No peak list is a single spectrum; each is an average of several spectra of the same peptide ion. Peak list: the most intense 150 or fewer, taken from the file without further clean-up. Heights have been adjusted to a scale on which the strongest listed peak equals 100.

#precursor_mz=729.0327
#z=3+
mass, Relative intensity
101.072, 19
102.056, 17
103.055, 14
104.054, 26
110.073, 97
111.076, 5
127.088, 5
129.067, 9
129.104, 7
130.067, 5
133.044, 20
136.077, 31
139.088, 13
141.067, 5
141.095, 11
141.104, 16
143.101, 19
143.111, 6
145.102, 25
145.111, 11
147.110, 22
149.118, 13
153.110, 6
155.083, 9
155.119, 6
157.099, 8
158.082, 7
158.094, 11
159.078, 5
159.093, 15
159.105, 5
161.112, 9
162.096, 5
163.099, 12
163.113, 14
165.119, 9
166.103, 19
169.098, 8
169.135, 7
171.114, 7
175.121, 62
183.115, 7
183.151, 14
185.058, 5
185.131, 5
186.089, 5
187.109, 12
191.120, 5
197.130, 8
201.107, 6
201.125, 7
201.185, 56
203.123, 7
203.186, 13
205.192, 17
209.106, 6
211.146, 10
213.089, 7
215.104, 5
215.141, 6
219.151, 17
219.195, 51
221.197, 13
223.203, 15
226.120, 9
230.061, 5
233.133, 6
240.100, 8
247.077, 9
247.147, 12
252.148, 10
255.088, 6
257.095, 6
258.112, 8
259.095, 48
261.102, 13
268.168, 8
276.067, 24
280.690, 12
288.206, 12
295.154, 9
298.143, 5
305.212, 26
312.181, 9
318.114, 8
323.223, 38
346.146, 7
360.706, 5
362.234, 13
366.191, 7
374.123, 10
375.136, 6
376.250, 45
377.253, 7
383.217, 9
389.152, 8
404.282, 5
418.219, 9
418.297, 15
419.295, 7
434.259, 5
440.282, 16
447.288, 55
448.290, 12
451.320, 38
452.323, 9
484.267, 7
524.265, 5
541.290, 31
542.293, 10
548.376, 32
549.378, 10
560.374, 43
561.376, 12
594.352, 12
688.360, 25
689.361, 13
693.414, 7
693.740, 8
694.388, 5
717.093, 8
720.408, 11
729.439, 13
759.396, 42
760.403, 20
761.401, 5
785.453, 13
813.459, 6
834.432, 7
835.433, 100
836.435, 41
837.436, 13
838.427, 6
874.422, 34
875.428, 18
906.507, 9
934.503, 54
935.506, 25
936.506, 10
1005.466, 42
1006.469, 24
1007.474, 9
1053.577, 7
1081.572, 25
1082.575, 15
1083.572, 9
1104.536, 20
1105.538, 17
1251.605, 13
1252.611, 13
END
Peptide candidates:
* (itraq8)-AALC(cam)DVFVMDAFGTAHR | 99%
Calculated mass: 2184.0763 Da
Bond coverage: 16 of 16
Protein match: Phosphoglycerate kinase (pgk, P0A799)
Protein positions: 130-146
Protein's organism: Escherichia coli
Interpreted peaks:
y1: 175.121
y2: 312.181
y3: 383.217
y4: 484.267
y5: 541.290
y6: 688.360
y7: 759.396
y8: 874.422
y9: 1005.466
y10: 1104.536
y11: 1251.605
b1: 376.250
b2: 447.288
b3: 560.374
b4: 720.408
b5: 835.433
b6: 934.503
b7: 1081.572
y1-NH3: 158.094
y2-NH3: 295.154
y3-NH3: 366.191
y5-NH3: 524.265
a2: 419.295
a6: 906.507
a7: 1053.577
int. GT-H2O: 141.067
int. GT: 159.078
int. AL: 185.131
int. DV-CO: 187.109
int. AH: 209.106
int. DV: 215.104
int. VF-CO: 219.151
int. MD: 247.077
int. VF: 247.147
int. C(cam)D: 276.067
int. MDA: 318.114
int. VMD: 346.146
int. C(cam)DV: 375.136
int. LC(cam)D: 389.152
Imm-M: 104.054
Imm-H: 110.073
Imm-C(cam): 133.044
whole tag: 305.212
Imm-H+i: 111.076
b1+i: 377.253
b2+i: 448.290
y5+i: 542.293
b3+i: 561.376
y6+i: 689.361
y7+i: 760.403
y7+2i: 761.401
b5+i: 836.435
b5+2i: 837.436
b5+3i: 838.427
y8+i: 875.428
b6+i: 935.506
b6+2i: 936.506
y9+i: 1006.469
y9+2i: 1007.474
b7+i: 1082.575
b7+2i: 1083.572
y10+i: 1105.538
y11+i: 1252.611

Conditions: This one is from Escherichia coli. Peptides were fragmented with HCD.